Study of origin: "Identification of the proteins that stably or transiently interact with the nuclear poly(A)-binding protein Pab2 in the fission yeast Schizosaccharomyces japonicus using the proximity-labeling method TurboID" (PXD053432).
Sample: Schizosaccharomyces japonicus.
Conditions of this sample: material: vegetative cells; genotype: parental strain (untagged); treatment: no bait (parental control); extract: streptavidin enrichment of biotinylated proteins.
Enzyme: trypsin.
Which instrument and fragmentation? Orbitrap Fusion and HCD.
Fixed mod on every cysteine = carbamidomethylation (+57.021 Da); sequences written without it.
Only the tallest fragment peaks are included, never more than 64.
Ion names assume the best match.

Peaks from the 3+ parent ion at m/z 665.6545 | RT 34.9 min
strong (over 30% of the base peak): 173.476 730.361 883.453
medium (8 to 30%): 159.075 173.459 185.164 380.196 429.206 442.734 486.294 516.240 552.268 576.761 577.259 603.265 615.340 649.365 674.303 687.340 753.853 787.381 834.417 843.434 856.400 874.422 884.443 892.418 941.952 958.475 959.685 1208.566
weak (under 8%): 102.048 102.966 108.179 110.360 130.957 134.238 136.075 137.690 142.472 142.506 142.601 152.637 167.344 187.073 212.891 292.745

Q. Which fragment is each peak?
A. 486.294 y4; 615.340 y5 +E; 730.361 y6 +D; 843.434 y7 +L; 958.475 y8 +D; 1208.566 y10 +SY; 187.073 b2 +DA; 603.265 b6; 674.303 b7 +A; 787.381 b8 +I; 874.422 b9 +S; 576.761 b11 2+ +YD; 552.268 y9-H2O 2+; 856.400 b9-H2O; 159.075 a2; 136.075 imm(Y)

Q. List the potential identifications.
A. DAAAHHAISYDLDEPLEK (0.99)

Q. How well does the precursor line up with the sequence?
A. theoretical_mz=665.6533; error=+1.8 ppm.

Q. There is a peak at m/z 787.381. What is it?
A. At m/z 787.381 the ion is b8, which denotes the first 8 residues (DAAAHHAI), charge 1+.

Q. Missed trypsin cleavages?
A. None were missed.

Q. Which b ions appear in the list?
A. b2, b6, b7, b8, b9 and b11.